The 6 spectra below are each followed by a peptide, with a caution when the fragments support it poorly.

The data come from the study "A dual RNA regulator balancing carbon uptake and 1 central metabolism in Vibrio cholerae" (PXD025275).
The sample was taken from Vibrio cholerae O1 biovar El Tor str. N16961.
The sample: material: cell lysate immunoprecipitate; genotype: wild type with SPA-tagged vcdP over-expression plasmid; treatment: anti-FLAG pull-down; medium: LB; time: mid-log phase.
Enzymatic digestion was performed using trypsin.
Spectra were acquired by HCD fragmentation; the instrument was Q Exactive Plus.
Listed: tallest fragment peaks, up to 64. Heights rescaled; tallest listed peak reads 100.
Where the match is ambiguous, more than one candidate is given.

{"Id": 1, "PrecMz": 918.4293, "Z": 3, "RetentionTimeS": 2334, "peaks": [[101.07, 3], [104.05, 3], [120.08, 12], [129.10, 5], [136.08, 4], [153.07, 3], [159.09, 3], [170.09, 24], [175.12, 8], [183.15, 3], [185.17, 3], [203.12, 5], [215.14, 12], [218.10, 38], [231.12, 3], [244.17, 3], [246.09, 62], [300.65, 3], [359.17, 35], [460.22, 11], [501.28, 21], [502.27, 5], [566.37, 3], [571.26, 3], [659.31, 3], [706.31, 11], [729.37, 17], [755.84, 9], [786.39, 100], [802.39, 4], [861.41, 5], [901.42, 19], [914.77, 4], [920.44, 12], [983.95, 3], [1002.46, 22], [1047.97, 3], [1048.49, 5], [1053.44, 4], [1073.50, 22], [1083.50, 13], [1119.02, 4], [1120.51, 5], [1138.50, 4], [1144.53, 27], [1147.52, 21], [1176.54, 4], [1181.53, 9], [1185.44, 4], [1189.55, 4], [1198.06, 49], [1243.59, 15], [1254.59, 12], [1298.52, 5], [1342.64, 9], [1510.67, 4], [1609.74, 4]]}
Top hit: NMITGAAQMDGGILVVAATDGPMPQTR and a calcium ion in place of two protons (+37.947 Da), position not fixed by the fragments
Est. probability: 0.90
Ion assignments: 786.39 is y7, 246.09 is b2, 1198.06 is y24++, 218.10 is a2, 359.17 is b3, 1144.53 is y11, 1002.46 is y9, 1073.50 is y10, 1147.52 is y23++, 501.28 is y4, 901.42 is y8, 729.37 is y6, 1243.59 is y12, 1083.50 is y21++, 1254.59 is y25++, 215.14 is internal-IT, 460.22 is b4, 175.12 is y1, 1298.52 is b13, 1189.55 is y24-NH3++, 1185.44 is b12, 1510.67 is b15, 1609.74 is b16, 1119.02 is y22++, 101.07 is imm Q, 983.95 is y19++, 104.05 is imm M, 1047.97 is y20++, 659.31 is b7, 571.26 is b6-NH3

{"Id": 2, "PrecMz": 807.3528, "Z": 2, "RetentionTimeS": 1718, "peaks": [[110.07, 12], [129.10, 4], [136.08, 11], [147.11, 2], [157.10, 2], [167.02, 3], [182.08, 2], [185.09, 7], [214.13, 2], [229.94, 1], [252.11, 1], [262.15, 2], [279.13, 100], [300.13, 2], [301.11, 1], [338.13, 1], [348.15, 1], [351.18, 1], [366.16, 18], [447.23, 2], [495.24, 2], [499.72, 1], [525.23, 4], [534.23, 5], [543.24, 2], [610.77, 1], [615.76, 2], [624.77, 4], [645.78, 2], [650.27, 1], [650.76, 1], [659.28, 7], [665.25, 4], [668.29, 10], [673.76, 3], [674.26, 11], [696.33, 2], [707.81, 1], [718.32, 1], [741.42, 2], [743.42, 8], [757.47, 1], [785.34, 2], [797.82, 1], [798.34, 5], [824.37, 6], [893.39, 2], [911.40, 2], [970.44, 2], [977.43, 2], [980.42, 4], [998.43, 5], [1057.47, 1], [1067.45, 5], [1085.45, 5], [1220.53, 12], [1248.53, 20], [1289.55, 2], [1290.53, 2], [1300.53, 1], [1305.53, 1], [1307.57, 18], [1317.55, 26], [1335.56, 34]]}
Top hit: GRHGSGSGQSSSYSPY
Est. probability: 0.99
Stretches of unproven order: G1-R2, G4-S5, G6-Q9
Ion assignments: 279.13 is y2, 1335.56 is b14, 1317.55 is b14-H2O, 1248.53 is b13, 1307.57 is a14, 366.16 is y3, 1220.53 is a13, 110.07 is imm H, 136.08 is imm Y, 668.29 is b14++, 185.09 is internal-SP, 659.28 is b14-H2O++, 824.37 is b9, 1085.45 is b12, 534.23 is b12-H2O++, 1067.45 is b12-H2O, 798.34 is precursor-H2O++, 998.43 is b11, 624.77 is b13++, 980.42 is b11-H2O, 615.76 is b13-H2O++, 182.08 is y1, 911.40 is b10, 214.13 is b2, 157.10 is internal-SP-CO, 495.24 is b5, 893.39 is b10-H2O, 543.24 is b12++, 970.44 is a11, 338.13 is internal-SSY, 499.72 is b11++, 1057.47 is a12, 707.81 is b15-H2O++, 348.15 is y3-H2O, 351.18 is b3

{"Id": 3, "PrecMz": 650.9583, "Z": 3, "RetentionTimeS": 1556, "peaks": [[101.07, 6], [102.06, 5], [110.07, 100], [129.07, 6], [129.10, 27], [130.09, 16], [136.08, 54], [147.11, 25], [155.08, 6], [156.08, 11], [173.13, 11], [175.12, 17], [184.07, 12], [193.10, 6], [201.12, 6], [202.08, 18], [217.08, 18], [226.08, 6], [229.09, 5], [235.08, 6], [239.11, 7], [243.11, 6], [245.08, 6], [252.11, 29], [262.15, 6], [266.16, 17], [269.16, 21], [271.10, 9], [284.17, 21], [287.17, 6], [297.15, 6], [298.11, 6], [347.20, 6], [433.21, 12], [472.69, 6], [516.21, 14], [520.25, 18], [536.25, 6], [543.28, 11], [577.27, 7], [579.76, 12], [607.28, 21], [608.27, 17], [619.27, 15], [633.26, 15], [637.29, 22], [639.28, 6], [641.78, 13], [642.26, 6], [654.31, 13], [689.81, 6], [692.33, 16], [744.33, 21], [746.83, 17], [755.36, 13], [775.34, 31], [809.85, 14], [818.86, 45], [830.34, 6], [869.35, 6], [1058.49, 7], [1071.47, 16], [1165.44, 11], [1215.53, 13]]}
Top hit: GGSISGGGYGSGGGK[Formyl]HSSGGGSR
Est. probability: 0.85
Stretches of unproven order: G1-S3, G12-K15
Ion assignments: 110.07 is imm H, 136.08 is imm Y, 818.86 is y19++, 775.34 is y18++, 744.33 is y8, 607.28 is y7, 202.08 is b3, 520.25 is y6, 746.83 is y17++, 608.27 is y14++, 175.12 is y1, 809.85 is y19-H2O++, 1215.53 is y14, 184.07 is b3-H2O, 579.76 is y13++, 433.21 is y5, 173.13 is internal-SI-CO, 536.25 is y12++, 689.81 is y15++, 201.12 is internal-SI, 262.15 is y2, 297.15 is b4-H2O

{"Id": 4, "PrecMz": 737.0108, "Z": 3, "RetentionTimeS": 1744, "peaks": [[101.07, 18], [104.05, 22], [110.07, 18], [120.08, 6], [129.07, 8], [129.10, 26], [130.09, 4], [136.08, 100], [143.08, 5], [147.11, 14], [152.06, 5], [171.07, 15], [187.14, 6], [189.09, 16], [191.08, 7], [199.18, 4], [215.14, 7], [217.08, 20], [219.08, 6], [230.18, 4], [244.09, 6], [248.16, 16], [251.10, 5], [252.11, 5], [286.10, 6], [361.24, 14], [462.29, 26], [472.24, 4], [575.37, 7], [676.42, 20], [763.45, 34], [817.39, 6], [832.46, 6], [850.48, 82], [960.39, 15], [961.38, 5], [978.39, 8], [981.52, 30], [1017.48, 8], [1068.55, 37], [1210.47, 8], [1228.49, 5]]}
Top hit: TDQDSKDSTYSMSSTLTLTK
Est. probability: 0.99
Stretches of unproven order: T1-D2, Q3-T9
Ion assignments: 136.08 is imm Y, 850.48 is y8, 1068.55 is y10, 763.45 is y7, 981.52 is y9, 129.10 is y1-H2O, 462.29 is y4, 104.05 is imm M, 676.42 is y6, 217.08 is b2, 101.07 is imm Q, 248.16 is y2, 189.09 is a2, 960.39 is b9-H2O, 147.11 is y1, 361.24 is y3, 978.39 is b9, 1210.47 is b11-H2O, 575.37 is y5, 191.08 is internal-SM-CO, 215.14 is internal-TL, 832.46 is y8-H2O, 219.08 is internal-SM, 244.09 is internal-DQ, 187.14 is internal-TL-CO, 961.38 is b9-NH3, 1228.49 is b11, 251.10 is internal-YS, 130.09 is y1-NH3

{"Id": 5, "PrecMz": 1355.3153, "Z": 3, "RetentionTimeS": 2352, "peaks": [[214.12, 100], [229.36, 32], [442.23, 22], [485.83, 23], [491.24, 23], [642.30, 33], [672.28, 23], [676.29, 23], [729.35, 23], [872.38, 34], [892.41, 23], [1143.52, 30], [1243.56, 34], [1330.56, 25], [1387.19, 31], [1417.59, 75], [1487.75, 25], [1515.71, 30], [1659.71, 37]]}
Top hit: VNIDEAETYGAEATLSLPITESVELSSSYTYTHSEQK as its M+1 isotope
Est. probability: 0.60
Ion assignments: 214.12 is b2, 1243.56 is y10, 642.30 is b6, 1143.52 is y20++, 729.35 is y6, 892.41 is y7, 491.24 is y4, 442.23 is b4

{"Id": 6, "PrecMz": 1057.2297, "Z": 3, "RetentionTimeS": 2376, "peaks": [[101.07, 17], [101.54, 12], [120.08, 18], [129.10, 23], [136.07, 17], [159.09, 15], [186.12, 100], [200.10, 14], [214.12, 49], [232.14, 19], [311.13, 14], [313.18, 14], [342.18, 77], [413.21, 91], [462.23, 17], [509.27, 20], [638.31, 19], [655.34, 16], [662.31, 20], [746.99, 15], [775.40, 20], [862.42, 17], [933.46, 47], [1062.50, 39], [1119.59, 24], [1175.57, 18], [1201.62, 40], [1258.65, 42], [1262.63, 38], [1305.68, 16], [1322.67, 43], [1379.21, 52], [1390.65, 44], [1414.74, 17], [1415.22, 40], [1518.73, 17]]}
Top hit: NVQALEIELQSQ[Deamidated]LALKQSLEASLAETEGR
Est. probability: 0.35
Could also be: NVQALEIELQ[Deamidated]SQLALKQSLEASLAETEGR 0.30; NVQALEIELQSQLALKQ[Deamidated]SLEASLAETEGR 0.25
Ion assignments (best match): 186.12 is a2, 413.21 is b4, 342.18 is b3, 1379.21 is y25++, 214.12 is b2, 933.46 is y9, 1322.67 is y24++, 1201.62 is y22++, 1062.50 is y10, 1262.63 is y12, 662.31 is y6, 775.40 is y7, 509.27 is b5-NH3, 638.31 is b6-NH3, 232.14 is y2, 1175.57 is y11, 101.07 is imm Q, 862.42 is y8, 1414.74 is y26++, 462.23 is y4, 655.34 is b6, 313.18 is internal-QAL, 200.10 is internal-QA